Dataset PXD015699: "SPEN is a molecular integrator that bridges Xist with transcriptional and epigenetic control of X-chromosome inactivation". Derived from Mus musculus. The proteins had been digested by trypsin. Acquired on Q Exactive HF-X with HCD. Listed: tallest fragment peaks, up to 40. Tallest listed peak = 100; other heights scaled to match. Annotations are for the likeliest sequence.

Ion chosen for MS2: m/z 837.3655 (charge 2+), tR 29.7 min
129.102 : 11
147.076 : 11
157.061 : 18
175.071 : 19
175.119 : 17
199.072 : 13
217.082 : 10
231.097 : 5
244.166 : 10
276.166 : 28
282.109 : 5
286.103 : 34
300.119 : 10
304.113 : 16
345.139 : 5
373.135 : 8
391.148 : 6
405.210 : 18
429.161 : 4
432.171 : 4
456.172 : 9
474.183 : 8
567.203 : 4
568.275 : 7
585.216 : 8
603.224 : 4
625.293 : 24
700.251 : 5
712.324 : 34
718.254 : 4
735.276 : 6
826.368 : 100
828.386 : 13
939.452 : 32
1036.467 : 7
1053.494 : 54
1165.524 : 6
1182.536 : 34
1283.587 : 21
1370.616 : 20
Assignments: 147.076 is a2, 157.061 is b2-H2O, 175.071 is b2, 175.119 is y1, 199.072 is internal SE-H2O, 217.082 is internal SE, 231.097 is internal TE, 276.166 is y2, 286.103 is b3-H2O, 304.113 is b3, 345.139 is internal TEN, 373.135 is b4-H2O, 391.148 is b4, 405.210 is y3, 432.171 is internal STEN, 474.183 is b5-H2O, 568.275 is y4, 603.224 is b6-H2O, 625.293 is y5, 712.324 is y6, 718.254 is b7-NH3, 735.276 is b7, 826.368 is y7, 939.452 is y8, 1036.467 is y9-NH3, 1053.494 is y9, 1182.536 is y10, 1283.587 is y11, 1370.616 is y12
Proposed peptides:
1. SSESTENINSGYETR, almost certain
Calculated monoisotopic mass: 1672.7176 Da
Error: -0.7 ppm
Species: Mus musculus
Observed mass: 1672.716 Da
Residues the ladder does not order: none